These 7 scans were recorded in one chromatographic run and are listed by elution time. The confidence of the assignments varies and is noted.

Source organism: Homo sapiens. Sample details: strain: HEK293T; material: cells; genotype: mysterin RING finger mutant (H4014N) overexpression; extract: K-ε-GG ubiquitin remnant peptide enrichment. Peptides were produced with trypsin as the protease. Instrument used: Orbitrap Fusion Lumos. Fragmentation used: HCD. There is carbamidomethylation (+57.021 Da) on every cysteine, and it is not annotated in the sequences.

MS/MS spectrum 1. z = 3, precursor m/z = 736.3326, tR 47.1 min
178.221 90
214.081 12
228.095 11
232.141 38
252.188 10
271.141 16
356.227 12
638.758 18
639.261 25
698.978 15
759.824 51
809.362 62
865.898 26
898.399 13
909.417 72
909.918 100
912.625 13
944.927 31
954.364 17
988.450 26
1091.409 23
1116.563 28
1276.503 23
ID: GSSSASIVK[GG]GQHEMSEMDGR
Posterior probability: 99%
Precursor mass error: +0.8 ppm; Intensity explained: 72%; Bonds covered: 10 of 19; From protein: Desmoglein-2 (DSG2, Q14126); Stretches of unproven order: G1-S3, G10-Q11, E13-D18, G19-R20
Annotated peaks: 214.081 [b3-H2O], 232.141 [y2], 638.758 [y11++], 639.261 [y11++ M+1], 759.824 [y12++], 809.362 [y13++], 865.898 [y14++], 909.417 [y15++], 909.918 [y15++ M+1], 944.927 [y16++], 954.364 [y8], 988.450 [y17++], 1116.563 [b11], 1276.503 [y11]

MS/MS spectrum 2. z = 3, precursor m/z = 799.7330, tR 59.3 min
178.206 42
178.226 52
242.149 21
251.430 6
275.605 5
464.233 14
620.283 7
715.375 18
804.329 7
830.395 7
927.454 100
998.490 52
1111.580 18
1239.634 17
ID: IQQESGCK[GG]IQIAPDSGGLPER
Posterior probability: 90%
Precursor mass error: +0.7 ppm; Intensity explained: 67%; Bonds covered: 7 of 20; From protein: Far upstream element-binding protein 1 (FUBP1, Q96AE4); Stretches of unproven order: I1-Q2, Q3-I9, S15-R21
Annotated peaks: 242.149 [b2], 464.233 [y9++], 715.375 [y7], 830.395 [y8], 927.454 [y9], 998.490 [y10], 1111.580 [y11], 1239.634 [y12]

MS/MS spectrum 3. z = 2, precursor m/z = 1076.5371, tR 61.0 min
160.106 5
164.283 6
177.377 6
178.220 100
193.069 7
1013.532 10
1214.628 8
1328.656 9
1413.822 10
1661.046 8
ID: FSAYIK[GG]NSNPALNDNLEK
Posterior probability: 60%
Annotated peaks: 1013.532 [y9], 1328.656 [y12]

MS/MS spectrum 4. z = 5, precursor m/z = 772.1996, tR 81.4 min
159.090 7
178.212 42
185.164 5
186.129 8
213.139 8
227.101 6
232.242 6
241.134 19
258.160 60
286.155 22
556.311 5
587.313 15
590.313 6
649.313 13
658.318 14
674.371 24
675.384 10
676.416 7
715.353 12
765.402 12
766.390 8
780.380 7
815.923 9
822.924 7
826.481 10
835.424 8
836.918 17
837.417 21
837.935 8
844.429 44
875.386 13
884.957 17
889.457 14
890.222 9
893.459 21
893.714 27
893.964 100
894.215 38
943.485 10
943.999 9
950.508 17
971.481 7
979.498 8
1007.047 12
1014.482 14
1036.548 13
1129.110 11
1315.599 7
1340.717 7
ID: WVPEITHHCPK[GG]TPFLLVGTQIDLRDDPSTIEK
Posterior probability: 90%
Precursor mass error: -0.0 ppm; Intensity explained: 49%; Bonds covered: 10 of 31; From protein: Cell division control protein 42 homolog (CDC42, P60953); Stretches of unproven order: W1-V2, P3-T12, P13-F14, Q20-D22, L23-D26, P27-K32
Annotated peaks: 159.090 [imm. W], 227.101 [internal PE], 258.160 [a2], 286.155 [b2], 587.313 [y10++], 674.371 [y6], 715.353 [internal PEITHH], 765.402 [y13++], 815.923 [y14++], 835.424 [y15-H2O++], 844.429 [y15++], 884.957 [y16-H2O++], 893.964 [y16++], 950.508 [y17++], 979.498 [b15++], 1007.047 [y18++], 1129.110 [y20++], 1340.717 [y23-NH3++]

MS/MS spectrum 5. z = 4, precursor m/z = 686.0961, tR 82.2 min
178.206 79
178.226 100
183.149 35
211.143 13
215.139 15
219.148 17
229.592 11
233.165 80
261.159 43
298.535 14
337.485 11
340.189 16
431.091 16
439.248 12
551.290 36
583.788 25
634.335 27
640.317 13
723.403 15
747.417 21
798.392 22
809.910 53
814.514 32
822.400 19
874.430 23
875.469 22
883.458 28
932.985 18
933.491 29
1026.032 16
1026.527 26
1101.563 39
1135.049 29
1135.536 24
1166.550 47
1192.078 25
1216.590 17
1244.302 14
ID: IFVNGCWVGIHK[GG]DPEQLMNTLR
Posterior probability: 90%
Precursor mass error: -0.9 ppm; Intensity explained: 39%; Bonds covered: 10 of 21; From protein: DNA-directed RNA polymerase II subunit RPB2 (POLR2B, P30876); Stretches of unproven order: I1-F2, V3-C6, G9-I10, H11-K12, P14-E15, M18-R22
Annotated peaks: 233.165 [a2], 261.159 [b2], 551.290 [y9++], 634.335 [y5], 747.417 [y6], 798.392 [y12++], 875.469 [y7], 883.458 [y14++], 932.985 [y15++], 933.491 [y15++ M+1], 1026.032 [y16++], 1026.527 [y16++ M+1], 1101.563 [y9], 1216.590 [y10]

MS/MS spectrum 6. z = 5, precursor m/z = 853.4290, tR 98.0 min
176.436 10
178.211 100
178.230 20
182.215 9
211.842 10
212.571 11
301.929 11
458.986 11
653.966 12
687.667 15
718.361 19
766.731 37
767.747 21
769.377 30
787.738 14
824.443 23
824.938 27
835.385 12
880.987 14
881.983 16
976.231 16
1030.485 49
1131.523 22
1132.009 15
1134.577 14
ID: NHELSGLNKEELAVLLLQSDPFFMPEICK[GG]SYKGEGR
Posterior probability: 30%
Other candidates: NHELSGLNKEELAVLLLQSDPFFMPEICKSYK[GG]GEGR, 25%
Too few site-determining ions to place the modification firmly.
Annotated peaks for the first candidate: 718.361 [b13++], 767.747 [b21+++], 769.377 [y12++], 824.443 [b15++], 824.938 [b15++ M+1], 880.987 [b16++], 1030.485 [y16++], 1131.523 [y18++]

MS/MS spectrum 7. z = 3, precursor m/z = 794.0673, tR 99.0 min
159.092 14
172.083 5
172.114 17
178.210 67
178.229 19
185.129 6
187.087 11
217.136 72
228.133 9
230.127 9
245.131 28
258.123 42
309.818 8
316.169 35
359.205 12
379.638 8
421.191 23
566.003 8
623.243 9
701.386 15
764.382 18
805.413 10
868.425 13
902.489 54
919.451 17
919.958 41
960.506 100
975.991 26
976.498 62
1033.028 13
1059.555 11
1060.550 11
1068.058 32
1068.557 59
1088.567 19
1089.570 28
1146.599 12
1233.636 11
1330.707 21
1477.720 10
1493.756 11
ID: AWYLIAWENSSVPVAFSHFR
Posterior probability: 90%
Precursor mass error: +0.0 ppm; Intensity explained: 25%; Bonds covered: 8 of 19; From protein: N-alpha-acetyltransferase 40 (NAA40, Q86UY6); Stretches of unproven order: A1-W2, L4-N9, P13-V14, A15-S17, H18-R20
Annotated peaks: 159.092 [imm. W], 230.127 [y3++], 258.123 [b2], 421.191 [b3], 764.382 [y6], 960.506 [y8], 1059.555 [y9], 1060.550 [y9 M+1], 1146.599 [y10], 1233.636 [y11]
Likely also present: MIAILTENYGGKWPFWLSPR (3+), giving 245.131 [b2], 316.169 [b3], 359.205 [y3], 902.489 [y7], 1088.567 [y8], 1330.707 [y11]